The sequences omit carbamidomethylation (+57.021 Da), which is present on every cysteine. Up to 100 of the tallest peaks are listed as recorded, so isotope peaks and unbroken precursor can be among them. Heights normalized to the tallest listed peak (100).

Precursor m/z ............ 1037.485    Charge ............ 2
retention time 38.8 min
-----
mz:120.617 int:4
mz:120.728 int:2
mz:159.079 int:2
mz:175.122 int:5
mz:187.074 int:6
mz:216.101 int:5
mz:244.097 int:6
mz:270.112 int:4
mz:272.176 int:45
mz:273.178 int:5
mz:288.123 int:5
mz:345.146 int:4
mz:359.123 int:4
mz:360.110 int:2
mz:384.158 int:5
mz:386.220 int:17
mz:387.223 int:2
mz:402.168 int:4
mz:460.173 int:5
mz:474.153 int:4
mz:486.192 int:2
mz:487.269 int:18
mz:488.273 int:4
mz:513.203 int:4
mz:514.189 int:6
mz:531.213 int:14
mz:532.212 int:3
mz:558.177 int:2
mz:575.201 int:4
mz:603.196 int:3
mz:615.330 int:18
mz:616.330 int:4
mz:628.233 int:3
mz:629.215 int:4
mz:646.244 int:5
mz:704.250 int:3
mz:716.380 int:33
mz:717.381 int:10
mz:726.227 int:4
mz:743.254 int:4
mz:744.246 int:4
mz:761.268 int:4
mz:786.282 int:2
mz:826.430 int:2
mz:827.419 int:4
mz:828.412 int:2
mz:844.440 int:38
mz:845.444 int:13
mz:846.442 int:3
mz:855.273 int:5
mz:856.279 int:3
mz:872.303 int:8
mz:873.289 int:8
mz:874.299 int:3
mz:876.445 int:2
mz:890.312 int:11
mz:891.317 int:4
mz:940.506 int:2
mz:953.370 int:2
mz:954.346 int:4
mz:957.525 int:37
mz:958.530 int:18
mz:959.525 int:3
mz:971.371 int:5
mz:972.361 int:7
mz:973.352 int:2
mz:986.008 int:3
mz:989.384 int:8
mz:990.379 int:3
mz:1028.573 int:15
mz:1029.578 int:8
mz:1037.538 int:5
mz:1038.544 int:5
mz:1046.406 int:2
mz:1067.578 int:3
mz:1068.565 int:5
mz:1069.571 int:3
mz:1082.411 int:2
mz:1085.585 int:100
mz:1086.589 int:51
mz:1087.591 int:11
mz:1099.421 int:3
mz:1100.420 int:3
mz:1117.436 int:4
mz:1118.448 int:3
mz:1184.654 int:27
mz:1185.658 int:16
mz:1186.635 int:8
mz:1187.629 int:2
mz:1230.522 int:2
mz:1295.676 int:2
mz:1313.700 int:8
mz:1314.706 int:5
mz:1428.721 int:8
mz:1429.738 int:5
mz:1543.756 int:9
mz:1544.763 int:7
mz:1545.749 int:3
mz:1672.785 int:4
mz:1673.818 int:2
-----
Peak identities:
ion	m/z
y10	1085.585
y10 13C	1086.589
y2	272.176
y7	844.440
y8	957.525
y6	716.380
y11	1184.654
y5	615.330
y4	487.269
y8 13C	958.530
y3	386.220
y11 13C	1185.658
b5	531.213
y7 13C	845.444
b8	890.312
y10 13C2	1087.591
y6 13C	717.381
y14	1543.756
b8-NH3	873.289
b8-H2O	872.303
y12	1313.700
b9	989.384
y13	1428.721
y14 13C	1544.763
b9-NH3	972.361
b2	187.074
int. NE	244.097
b5-NH3	514.189
b9-H2O	971.371
y1	175.122
y10-NH3	1068.565
int. TN	216.101
b6	646.244
y2 13C	273.178
b4-H2O	384.158
b3	288.123
int. TNED	460.173
y12 13C	1314.706
b11	1117.436
int. TNE	345.146
b3-H2O	270.112
y4 13C	488.273
b4	402.168
b7	761.268
y7-NH3	827.419
int. NEDD	474.153
b5-H2O	513.203
b7-NH3	744.246
b8 13C	891.317
b7-H2O	743.254
int. NED	359.123
y5 13C	616.330
b6-NH3	629.215
b9 13C	990.379
y10-H2O	1067.578
b8-NH3 13C	874.299
b11 13C	1118.448
b11-NH3	1100.420
b5 13C	532.212
y7 13C2	846.442
b6-H2O	628.233
y10-NH3 13C	1069.571
y8 13C2	959.525
b10	1046.406
b12	1230.522
y3 13C	387.223
a2	159.079
y7-H2O	826.430
int. EDD	360.110
y8-NH3	940.506
Hits: {"DATNEDDEVGALQTQTNPR": "confident, 99%"}
PTMs: none; Calculated monoisotopic mass: 2072.9247 Da; Explained intensity: 86%; Backbone bonds with an ion: 17 of 18; Stretches of unproven order: D1-A2

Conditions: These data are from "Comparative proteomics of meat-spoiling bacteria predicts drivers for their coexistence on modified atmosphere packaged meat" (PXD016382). The sample: material: bacterial cells; medium: meat simulation medium; time: exponential growth phase. Proteins were cut into peptides with trypsin. Acquisition details: instrument Q Exactive HF-X, fragmentation HCD.